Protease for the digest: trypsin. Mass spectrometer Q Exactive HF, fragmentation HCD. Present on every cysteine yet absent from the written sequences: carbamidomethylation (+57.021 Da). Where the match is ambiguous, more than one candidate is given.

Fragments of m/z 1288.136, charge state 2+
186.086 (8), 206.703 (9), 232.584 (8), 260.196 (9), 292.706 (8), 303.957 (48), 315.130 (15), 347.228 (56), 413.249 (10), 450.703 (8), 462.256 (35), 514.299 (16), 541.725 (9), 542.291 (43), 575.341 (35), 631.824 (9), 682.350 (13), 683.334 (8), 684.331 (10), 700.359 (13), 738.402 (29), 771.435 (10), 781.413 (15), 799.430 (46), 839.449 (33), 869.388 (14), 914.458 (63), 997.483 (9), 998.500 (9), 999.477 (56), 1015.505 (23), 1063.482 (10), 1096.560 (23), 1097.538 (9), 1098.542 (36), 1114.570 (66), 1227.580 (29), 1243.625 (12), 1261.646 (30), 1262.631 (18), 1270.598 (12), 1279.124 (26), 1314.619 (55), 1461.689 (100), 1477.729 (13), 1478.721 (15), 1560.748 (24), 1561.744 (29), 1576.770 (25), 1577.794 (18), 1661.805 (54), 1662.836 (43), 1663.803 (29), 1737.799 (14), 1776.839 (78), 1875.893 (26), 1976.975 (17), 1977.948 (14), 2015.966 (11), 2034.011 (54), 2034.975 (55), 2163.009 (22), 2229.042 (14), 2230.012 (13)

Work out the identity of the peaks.
internal NA at 186.09, y2 at 260.20, internal NAE at 315.13, y3 at 347.23, b4 at 413.25, y4 at 462.26, a5 at 514.30, b5 at 542.29, y5 at 575.34, b7-H2O at 682.35, b7-NH3 at 683.33, b7 at 700.36, y6 at 738.40, a8 at 771.44, b8-H2O at 781.41, b8 at 799.43, y7 at 839.45, b9 at 914.46, b10-H2O at 997.48, y8 at 999.48, b10 at 1015.51, b11-H2O at 1096.56, b11-NH3 at 1097.54, y9 at 1098.54, b11 at 1114.57, y10 at 1227.58, b12-H2O at 1243.63, b12 at 1261.65, parent-H2O^2+ at 1279.12, y11 at 1314.62, y12 at 1461.69, b14 at 1477.73, b14 iso1 at 1478.72, y13 at 1560.75, y13 iso1 at 1561.74, b15 at 1576.77, y14 at 1661.81, y15 at 1776.84, y16 at 1875.89, y17 at 1976.98, y18-H2O at 2015.97, y19 at 2163.01, b20 at 2229.04

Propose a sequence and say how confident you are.
KVNAEGTVDTVFSEVCTYLDSLK [99%]